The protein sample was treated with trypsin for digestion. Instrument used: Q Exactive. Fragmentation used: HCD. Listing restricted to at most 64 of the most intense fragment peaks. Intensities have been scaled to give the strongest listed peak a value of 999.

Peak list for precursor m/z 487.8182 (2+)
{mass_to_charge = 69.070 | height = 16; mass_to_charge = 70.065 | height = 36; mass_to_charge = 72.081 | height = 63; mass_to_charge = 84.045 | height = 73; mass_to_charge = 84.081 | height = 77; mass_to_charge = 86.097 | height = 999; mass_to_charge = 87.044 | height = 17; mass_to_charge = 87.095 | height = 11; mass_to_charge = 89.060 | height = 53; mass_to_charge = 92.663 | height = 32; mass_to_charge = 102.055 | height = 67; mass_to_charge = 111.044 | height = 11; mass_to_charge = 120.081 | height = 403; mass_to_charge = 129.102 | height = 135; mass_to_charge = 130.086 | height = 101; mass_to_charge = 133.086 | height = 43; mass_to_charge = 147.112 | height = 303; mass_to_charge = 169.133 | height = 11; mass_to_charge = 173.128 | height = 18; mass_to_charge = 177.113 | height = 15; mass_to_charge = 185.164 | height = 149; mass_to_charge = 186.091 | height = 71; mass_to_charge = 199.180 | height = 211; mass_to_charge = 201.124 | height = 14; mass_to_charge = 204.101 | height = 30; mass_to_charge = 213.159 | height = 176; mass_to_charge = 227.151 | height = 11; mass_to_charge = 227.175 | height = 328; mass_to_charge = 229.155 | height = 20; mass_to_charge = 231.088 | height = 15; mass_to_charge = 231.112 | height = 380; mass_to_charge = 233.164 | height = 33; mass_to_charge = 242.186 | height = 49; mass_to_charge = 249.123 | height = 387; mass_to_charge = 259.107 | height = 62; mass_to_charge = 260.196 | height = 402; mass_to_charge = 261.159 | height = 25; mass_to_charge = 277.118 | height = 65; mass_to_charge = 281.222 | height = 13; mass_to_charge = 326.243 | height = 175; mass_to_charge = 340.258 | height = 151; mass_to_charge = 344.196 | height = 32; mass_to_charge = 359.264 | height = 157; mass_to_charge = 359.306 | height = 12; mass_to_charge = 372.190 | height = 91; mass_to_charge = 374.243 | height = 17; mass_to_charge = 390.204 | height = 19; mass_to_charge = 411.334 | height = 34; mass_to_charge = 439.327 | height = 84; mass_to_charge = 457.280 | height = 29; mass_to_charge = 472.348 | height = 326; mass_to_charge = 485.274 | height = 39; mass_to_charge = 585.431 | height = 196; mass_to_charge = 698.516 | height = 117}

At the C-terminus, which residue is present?
K (lysine).

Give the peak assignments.
147.112 is y1 | 260.196 is y2 | 359.264 is y3 | 472.348 is y4 | 585.431 is y5 | 698.516 is y6 | 277.118 is b2 | 390.204 is b3 | 129.102 is y1-18 | 130.086 is y1-17 | 242.186 is y2-18 | 259.107 is b2-18 | 372.190 is b3-18 | 485.274 is b4-18 | 102.055 is a1 | 249.123 is a2 | 185.164 is int. LV-28 | 199.180 is int. LI-28 | 213.159 is int. LV | 227.175 is int. LI | 233.164 is int. FL-28 | 261.159 is int. FL | 326.243 is int. ILV | 340.258 is int. LIL | 374.243 is int. FLI | 439.327 is int. LILV | 72.081 is imm V | 84.045 is imm E-18 | 84.081 is imm K-17 | 86.097 is imm L/I | 120.081 is imm F

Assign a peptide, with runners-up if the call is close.
EFLILVIK (prob. 0.99)

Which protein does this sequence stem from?
Protein S100-A8 (S100A8, P05109), residues 70 to 77.

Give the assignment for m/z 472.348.
For m/z 472.348, the assignment is y4: the last 4 residues (LVIK), charge 1+.

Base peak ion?
At m/z 86.097: imm L/I, corresponding to the immonium ion of leucine or isoleucine.